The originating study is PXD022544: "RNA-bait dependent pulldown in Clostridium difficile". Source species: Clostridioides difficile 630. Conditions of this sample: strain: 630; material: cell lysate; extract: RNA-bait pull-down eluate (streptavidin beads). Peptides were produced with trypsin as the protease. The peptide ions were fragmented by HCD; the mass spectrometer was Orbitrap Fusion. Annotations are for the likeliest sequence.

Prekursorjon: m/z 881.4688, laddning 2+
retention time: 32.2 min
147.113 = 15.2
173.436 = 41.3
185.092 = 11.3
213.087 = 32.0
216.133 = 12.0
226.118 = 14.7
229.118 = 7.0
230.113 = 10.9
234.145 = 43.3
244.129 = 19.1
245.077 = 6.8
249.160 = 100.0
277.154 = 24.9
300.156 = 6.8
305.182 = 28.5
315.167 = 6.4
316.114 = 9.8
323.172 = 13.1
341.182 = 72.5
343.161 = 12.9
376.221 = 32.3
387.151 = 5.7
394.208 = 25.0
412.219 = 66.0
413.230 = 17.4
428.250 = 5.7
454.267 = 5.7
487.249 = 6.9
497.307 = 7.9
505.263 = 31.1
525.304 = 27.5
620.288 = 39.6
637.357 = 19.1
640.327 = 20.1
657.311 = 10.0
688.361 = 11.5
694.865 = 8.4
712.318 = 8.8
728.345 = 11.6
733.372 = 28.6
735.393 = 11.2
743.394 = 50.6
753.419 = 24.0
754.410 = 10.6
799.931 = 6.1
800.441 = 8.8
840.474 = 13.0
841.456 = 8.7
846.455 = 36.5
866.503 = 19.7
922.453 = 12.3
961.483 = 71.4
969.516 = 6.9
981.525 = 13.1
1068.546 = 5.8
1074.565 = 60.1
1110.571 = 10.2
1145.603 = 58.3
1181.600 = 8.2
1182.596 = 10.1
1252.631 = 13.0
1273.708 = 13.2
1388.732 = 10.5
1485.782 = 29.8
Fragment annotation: 249.160 = a(2), 341.182 = internal PDK, 961.483 = y(9), 412.219 = internal PDKA, 1074.565 = y(10), 1145.603 = y(11), 743.394 = y(14)++, 234.145 = y(2), 620.288 = y(6), 846.455 = y(8), 376.221 = y(4), 213.087 = internal PD, 505.263 = y(5), 1485.782 = y(14), 733.372 = y(7), 305.182 = y(3), 525.304 = internal PDKAI, 277.154 = b(2), 640.327 = internal PDKAID, 637.357 = y(12)++, 244.129 = internal DK, 147.113 = y(1), 1273.708 = y(12), 216.133 = y(2)-H2O, 688.361 = b(6), 185.092 = internal PD-CO, 230.113 = internal AAS, 1388.732 = y(13), 316.114 = internal DEA, 694.865 = y(13)++, 229.118 = internal ID, 487.249 = y(5)-H2O, 300.156 = internal AID, 245.077 = internal DE, 315.167 = internal DKA, 799.931 = y(15)++, 387.151 = internal DEAA, 428.250 = internal DKAI, 454.267 = internal LPDK
Putative peptide: YLPDKAIDLIDEAASK (0.99)
Mods: none; Elemental formula: C79H128N18O27; Precursor error: +1.9 ppm; Bond coverage: 15 of 15; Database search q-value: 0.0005; Source protein: Class III stress response-related ATPase, AAA+ superfamily (clpC, Q18CA9); Protein positions: 392-407